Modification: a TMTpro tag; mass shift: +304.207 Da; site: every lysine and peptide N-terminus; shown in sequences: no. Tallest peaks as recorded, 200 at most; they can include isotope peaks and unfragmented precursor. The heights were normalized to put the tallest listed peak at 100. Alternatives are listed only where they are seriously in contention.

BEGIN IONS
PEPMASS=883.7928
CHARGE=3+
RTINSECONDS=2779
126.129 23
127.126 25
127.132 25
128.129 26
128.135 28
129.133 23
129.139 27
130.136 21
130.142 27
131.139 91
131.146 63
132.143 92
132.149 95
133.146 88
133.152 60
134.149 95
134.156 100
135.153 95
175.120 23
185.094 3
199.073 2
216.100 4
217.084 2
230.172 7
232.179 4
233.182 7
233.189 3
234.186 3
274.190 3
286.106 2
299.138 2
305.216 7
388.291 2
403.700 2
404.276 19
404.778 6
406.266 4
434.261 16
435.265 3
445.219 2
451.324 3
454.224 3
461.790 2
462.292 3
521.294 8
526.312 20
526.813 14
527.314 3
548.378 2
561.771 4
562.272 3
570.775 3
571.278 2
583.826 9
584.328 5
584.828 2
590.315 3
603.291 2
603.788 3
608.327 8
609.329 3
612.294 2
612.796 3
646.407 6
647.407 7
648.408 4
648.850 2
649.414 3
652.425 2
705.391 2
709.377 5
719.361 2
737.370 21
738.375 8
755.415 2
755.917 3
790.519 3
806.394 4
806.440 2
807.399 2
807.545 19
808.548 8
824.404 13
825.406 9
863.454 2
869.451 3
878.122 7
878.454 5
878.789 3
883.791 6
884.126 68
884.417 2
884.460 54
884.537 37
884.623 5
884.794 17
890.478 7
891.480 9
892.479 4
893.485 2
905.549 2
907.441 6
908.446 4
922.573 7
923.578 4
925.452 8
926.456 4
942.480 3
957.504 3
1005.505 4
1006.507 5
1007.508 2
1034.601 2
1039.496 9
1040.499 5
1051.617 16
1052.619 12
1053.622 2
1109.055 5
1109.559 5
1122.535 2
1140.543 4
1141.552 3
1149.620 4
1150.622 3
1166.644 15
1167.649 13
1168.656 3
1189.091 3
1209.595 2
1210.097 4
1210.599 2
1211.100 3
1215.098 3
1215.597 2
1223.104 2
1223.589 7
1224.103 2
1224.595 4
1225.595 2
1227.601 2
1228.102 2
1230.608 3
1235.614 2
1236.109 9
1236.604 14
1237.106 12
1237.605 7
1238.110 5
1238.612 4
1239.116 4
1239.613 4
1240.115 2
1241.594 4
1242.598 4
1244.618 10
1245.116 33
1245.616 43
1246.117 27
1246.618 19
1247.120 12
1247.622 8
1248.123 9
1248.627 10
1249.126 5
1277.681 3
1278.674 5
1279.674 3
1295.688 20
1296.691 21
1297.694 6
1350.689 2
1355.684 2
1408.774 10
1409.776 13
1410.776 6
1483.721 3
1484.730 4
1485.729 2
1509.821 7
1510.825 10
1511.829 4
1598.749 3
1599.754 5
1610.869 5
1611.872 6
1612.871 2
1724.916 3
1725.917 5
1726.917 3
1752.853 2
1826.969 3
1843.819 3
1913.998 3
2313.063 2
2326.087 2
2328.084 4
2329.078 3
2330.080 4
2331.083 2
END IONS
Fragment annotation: 175.120 y1+; 274.190 y2+; 807.545 y4+; 404.276 y4++; 922.573 y5+; 461.790 y5++; 1051.617 y6+; 526.312 y6++; 1166.644 y7+; 583.826 y7++; 1295.688 y8+; 1408.774 y9+; 1509.821 y10+; 755.415 y10++; 1610.869 y11+; 1724.916 y12+; 434.261 b1+; 521.294 b2+; 608.327 b3+; 737.370 b4+; 824.404 b5+; 925.452 b6+; 1039.496 b7+; 1140.543 b8+; 1241.594 b9+; 1483.721 b11+; 1598.749 b12+; 790.519 y4-NH3+; 905.549 y5-NH3+; 1149.620 y7-NH3+; 1277.681 y8-H2O+; 590.315 b3-H2O+; 719.361 b4-H2O+; 806.394 b5-H2O+; 907.441 b6-H2O+; 1122.535 b8-H2O+; 1223.589 b9-H2O+; 406.266 a1+; 709.377 a4+; 878.122 p-NH3+++; 883.791 p+++; 199.073 int(SE-H2O); 216.100 int(TN); 217.084 int(SE); 305.216 whole tag; 126.129 reporter ion; 127.126 reporter ion; 127.132 reporter ion; 128.129 reporter ion; 128.135 reporter ion; 129.133 reporter ion; 129.139 reporter ion; 130.136 reporter ion; 130.142 reporter ion; 131.139 reporter ion; 131.146 reporter ion; 132.143 reporter ion; 132.149 reporter ion; 133.146 reporter ion; 133.152 reporter ion; 134.149 reporter ion; 134.156 reporter ion; 135.153 reporter ion; 404.778 y4++ 13C; 435.265 b1+ 13C; 526.813 y6++ 13C; 527.314 y6++ 13C2; 584.328 y7++ 13C; 584.828 y7++ 13C2; 609.329 b3+ 13C; 738.375 b4+ 13C; 755.917 y10++ 13C; 807.399 b5-H2O+ 13C; 808.548 y4+ 13C; 825.406 b5+ 13C; 878.454 p-NH3+++ 13C; 878.789 p-NH3+++ 13C2; 908.446 b6-H2O+ 13C; 923.578 y5+ 13C; 926.456 b6+ 13C; 1040.499 b7+ 13C; 1052.619 y6+ 13C; 1053.622 y6+ 13C2; 1141.552 b8+ 13C; 1150.622 y7-NH3+ 13C; 1167.649 y7+ 13C; 1168.656 y7+ 13C2; 1224.595 b9-H2O+ 13C; 1225.595 b9-H2O+ 13C2; 1242.598 b9+ 13C; 1296.691 y8+ 13C; 1297.694 y8+ 13C2; 1409.776 y9+ 13C; 1410.776 y9+ 13C2; 1484.730 b11+ 13C; 1485.729 b11+ 13C2; 1510.825 y10+ 13C; 1511.829 y10+ 13C2; 1599.754 b12+ 13C; 1611.872 y11+ 13C; 1612.871 y11+ 13C2; 1725.917 y12+ 13C; 1726.917 y12+ 13C2
Call: ESSESTNTTIEDEDTKVR
Estimated confidence: confident
Alternatives: none found
Modified residues: only the fixed ones; Theoretical neutral mass: 2648.3274 Da; Explained intensity: 71%; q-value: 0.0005; Protein match: Calcium/calmodulin-dependent protein kinase type II subunit alpha (Camk2a, P11798); Protein positions: 329-346; Taxon: Mus musculus; Neutral mass: 2648.357 Da; Order taken from the database: T15-K16

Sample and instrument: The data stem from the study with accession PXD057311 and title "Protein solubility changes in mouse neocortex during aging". Sample organism: Mus musculus. Recorded for this sample: run type: fraction series; material: neocortex; fraction: basic pH fraction 20. The peptides come from proteins digested with trypsin. Run on Orbitrap Exploris 480, fragmented with HCD.